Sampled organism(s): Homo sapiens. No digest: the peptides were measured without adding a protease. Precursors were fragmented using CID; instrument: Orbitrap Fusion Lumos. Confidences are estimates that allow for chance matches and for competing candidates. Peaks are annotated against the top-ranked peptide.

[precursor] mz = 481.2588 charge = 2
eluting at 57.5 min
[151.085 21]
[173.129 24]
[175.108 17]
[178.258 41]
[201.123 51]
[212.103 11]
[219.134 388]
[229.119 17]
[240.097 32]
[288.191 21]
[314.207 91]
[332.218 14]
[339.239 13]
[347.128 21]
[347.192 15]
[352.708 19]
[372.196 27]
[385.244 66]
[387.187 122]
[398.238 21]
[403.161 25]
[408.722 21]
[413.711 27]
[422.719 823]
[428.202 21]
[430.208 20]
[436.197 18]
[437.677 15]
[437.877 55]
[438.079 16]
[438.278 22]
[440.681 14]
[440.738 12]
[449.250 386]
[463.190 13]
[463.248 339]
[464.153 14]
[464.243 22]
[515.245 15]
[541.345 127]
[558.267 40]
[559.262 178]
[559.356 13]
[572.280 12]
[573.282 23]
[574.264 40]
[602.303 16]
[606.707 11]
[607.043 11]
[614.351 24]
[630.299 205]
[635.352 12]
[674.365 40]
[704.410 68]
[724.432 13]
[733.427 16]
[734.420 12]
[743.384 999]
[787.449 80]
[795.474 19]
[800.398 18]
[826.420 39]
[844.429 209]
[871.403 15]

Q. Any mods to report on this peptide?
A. Yes. Modification(s): cyclisation to pyroglutamate on the N-terminus.

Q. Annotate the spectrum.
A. 219.134 [y2], 332.218 [y3], 559.356 [y5], 240.097 [b2], 403.161 [b3], 559.262 [b4], 630.299 [b5], 743.384 [b6], 372.196 [b6++], 844.429 [b7], 422.719 [b7++], 201.123 [y2-H2O], 314.207 [y3-H2O], 385.244 [y4-H2O], 541.345 [y5-H2O], 704.410 [y6-H2O], 352.708 [y6-H2O++], 826.420 [b7-H2O], 413.711 [b7-H2O++], 212.103 [a2], 602.303 [a5]

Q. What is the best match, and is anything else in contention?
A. [Gln->pyro-Glu]-QQYRALTV
Confidence in the match: confident, 99%
Competing matches: n/a

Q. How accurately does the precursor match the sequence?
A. Calc. m/z 481.2587, error +0.2 ppm.

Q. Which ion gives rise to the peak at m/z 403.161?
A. m/z: 403.161 | Ion: b3 | Description: the first 3 residues (QQY), charge 1+